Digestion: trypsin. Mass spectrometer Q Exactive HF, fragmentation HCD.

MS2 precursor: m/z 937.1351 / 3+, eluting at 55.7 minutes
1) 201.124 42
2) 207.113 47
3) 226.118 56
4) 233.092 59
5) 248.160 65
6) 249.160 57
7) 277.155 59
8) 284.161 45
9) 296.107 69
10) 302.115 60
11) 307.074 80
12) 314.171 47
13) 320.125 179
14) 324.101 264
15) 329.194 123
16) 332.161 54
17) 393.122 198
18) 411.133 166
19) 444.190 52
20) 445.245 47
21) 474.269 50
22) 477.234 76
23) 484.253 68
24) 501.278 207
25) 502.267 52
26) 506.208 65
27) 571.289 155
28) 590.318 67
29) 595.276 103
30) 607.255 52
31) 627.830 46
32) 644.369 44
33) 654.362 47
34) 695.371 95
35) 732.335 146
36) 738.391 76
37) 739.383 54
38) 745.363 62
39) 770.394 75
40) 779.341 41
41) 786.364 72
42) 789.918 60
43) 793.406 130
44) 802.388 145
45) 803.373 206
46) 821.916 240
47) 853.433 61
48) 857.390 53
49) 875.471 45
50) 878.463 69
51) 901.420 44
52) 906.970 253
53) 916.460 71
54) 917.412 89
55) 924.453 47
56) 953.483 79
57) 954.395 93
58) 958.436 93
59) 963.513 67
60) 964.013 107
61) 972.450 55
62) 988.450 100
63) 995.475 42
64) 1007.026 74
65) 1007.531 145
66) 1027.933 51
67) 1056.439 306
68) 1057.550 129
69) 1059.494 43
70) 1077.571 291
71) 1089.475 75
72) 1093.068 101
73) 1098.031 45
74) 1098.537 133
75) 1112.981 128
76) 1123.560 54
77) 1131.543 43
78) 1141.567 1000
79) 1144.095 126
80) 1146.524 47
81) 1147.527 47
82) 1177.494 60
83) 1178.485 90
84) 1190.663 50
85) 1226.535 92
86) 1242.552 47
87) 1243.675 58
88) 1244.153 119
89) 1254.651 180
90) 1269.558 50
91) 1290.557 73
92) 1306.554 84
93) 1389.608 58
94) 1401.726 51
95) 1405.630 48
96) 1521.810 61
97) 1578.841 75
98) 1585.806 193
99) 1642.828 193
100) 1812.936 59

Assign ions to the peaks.
internal SL 201.124; internal PQ 226.118; y2 248.160; a2 296.107; b2 324.101; internal PSF 332.161; b3-H2O 393.122; b3 411.133; internal PSFL 445.245; b4-H2O 506.208; y10 2+ 571.289; y5 595.276; b5-H2O 607.255; y11 2+ 627.830; y6 732.335; b7-H2O 779.341; y15-CH4SO 2+ 789.918; y14 2+ 793.406; y7 803.373; y15 2+ 821.916; y16 2+ 878.463; y17 2+ 906.970; y8 916.460; y18 2+ 963.513; y18 2+ iso1 964.013; y19 2+ 1007.026; y19 2+ iso1 1007.531; y20 2+ 1057.550; y10-CH4SO 1077.571; y21 2+ 1093.068; y10-H2O 1123.560; y10 1141.567; y11 1254.651; y12 1401.726; y14-CH4SO 1521.810; y14 1585.806; y15 1642.828; y17 1812.936

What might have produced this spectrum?
YC[Carbamidomethyl]SLTATSLGLGPSFLPQIAHAM[Oxidation]ETK - very high, 99%